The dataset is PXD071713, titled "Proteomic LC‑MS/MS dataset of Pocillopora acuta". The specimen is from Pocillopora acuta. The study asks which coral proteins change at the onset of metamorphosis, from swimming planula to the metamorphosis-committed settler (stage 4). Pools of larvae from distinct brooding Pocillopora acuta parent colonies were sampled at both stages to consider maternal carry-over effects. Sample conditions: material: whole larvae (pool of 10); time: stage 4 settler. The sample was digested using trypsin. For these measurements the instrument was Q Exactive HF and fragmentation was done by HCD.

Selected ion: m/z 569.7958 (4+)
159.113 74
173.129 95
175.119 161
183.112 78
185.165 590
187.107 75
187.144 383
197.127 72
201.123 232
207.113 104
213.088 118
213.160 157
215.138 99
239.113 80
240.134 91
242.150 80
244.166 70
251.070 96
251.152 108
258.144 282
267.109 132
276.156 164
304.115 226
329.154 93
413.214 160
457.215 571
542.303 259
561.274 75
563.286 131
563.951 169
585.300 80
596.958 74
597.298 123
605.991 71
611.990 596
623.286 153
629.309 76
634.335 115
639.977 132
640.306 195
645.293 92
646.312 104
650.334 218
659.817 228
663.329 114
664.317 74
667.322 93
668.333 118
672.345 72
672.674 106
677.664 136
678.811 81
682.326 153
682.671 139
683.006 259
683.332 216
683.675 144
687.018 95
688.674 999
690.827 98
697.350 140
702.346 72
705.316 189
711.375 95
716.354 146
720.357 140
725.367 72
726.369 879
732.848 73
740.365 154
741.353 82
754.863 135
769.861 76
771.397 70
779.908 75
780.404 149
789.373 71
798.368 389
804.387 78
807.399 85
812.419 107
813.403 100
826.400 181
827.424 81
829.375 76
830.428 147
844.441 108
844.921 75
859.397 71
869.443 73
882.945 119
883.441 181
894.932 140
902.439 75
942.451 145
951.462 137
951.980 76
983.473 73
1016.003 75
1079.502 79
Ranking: {"VIDDLRN(deam)TIREHEGTIHEK": "90%"}
Modifications: deamidation on N7
Theoretical neutral mass: 2275.1557 Da
Explained intensity: 29%
Protein match: Uncharacterized protein (pdam_00001018, A0A3M6T619)
Observed mass: 2275.154 Da
Interpreted peaks: y(2) = 276.156; y(3) = 413.214; y(3)(2+) = 207.113; y(7) = 813.403; y(9) = 1079.502; y(12)(2+) = 725.367; y(15)(3+) = 611.990; y(16)(3+) = 650.334; y(17)(3+) = 688.674; y(18)(3+) = 726.369; b(2) = 213.160; b(7) = 827.424; y(2)-H2O = 258.144; a(2) = 185.165